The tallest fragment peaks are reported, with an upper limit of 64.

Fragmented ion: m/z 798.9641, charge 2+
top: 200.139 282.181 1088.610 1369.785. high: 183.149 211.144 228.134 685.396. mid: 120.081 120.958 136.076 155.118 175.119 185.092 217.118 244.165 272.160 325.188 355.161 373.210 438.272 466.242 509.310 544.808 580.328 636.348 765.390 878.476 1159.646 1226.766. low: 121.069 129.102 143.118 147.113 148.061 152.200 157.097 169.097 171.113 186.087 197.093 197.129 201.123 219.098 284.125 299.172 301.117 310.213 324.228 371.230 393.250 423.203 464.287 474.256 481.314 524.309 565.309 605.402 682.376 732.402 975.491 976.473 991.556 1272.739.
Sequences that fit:
- (cam)-GLPLAPLLEAVGSFR: 0.70
Assignments:
- immonium F, 120.081
- internal VG-CO, 129.102
- internal AV-CO, 143.118
- internal VG, 157.097
- internal AP, 169.097
- internal AV, 171.113
- y_1, 175.119
- internal LP-CO, 183.149
- a_2, 200.139
- internal LP, 211.144
- b_2, 228.134
- internal PLA, 282.181
- internal LPL, 324.228
- b_3, 325.188
- b_4, 438.272
- y_4, 466.242
- a_5, 481.314
- b_5, 509.310
- internal PLLEA, 524.309
- y_10^2+, 544.808
- y_5, 565.309
- y_11^2+, 580.328
- internal PLAPLL, 605.402
- y_6, 636.348
- y_13^2+, 685.396
- y_7, 765.390
- y_8, 878.476
- y_9, 991.556
- y_10, 1088.610
- y_11, 1159.646
- y_12, 1272.739
- y_13, 1369.785

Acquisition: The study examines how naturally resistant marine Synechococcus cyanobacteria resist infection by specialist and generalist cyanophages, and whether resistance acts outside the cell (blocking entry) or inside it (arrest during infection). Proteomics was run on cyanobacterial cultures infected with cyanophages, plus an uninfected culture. Experimental condition: organism: Synechococcus; treatment: cyanophage infection. The proteins had been digested by trypsin. Instrument: Q Exactive; fragmentation: HCD.